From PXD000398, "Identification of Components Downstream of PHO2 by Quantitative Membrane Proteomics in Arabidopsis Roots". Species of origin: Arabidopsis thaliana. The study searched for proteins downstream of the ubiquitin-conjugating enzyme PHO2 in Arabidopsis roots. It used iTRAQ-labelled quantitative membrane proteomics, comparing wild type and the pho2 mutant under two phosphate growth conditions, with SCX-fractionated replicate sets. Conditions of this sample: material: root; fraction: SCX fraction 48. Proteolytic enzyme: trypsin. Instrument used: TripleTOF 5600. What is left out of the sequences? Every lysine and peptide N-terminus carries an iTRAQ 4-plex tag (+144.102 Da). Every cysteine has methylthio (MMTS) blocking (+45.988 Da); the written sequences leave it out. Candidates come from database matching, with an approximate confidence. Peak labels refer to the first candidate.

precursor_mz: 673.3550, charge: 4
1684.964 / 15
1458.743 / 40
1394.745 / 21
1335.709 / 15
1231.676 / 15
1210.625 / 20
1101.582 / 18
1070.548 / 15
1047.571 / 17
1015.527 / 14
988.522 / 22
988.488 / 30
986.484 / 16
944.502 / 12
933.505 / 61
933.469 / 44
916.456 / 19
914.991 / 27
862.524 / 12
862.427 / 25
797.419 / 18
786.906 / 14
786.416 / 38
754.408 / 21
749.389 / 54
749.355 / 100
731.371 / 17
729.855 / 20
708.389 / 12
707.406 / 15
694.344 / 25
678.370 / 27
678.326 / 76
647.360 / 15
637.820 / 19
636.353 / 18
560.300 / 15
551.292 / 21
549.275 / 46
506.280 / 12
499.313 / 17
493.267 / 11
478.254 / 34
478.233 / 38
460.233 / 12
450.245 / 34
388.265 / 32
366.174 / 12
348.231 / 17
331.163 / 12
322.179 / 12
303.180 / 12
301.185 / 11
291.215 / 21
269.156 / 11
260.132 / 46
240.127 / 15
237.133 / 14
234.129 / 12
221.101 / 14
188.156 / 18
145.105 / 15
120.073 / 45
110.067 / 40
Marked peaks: y5 (636.353), y6 +A (707.406), y8 +PE (933.505), y9 +H (1070.548), y12 2+ +LGM(ox) (694.344), y13 +A (1458.743), y13 2+ (729.855), y14 2+ +L (786.416), y17 2+ +GSL (914.991), b1 +D (260.132), b3 +AF (478.233), b4 +A (549.275), b5 +E (678.326), b6 +A (749.355), b7 +L (862.427), b20 3+ (731.371), y8-NH3 (916.456), y14-CH4SO 2+ (754.408), b3-H2O (460.233), b9-H2O (988.488), b10-H2O (1101.582), a2 (303.180), a3 (450.245), int HV (237.133)
First choice: DAFAEALGSLLALGM(ox)HPEAHVQPR
Confidence in the match: very high, 99%
Modifications: oxidation on M15; Molecular formula: C116[13C]3H188N33[15N]O35S; Calculated monoisotopic mass: 2689.3768 Da; Cleavages seen: 14 of 23; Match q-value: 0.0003; Order taken from the database: A2-F3, G8-L10, L13-M15, P17-E18, V21-R24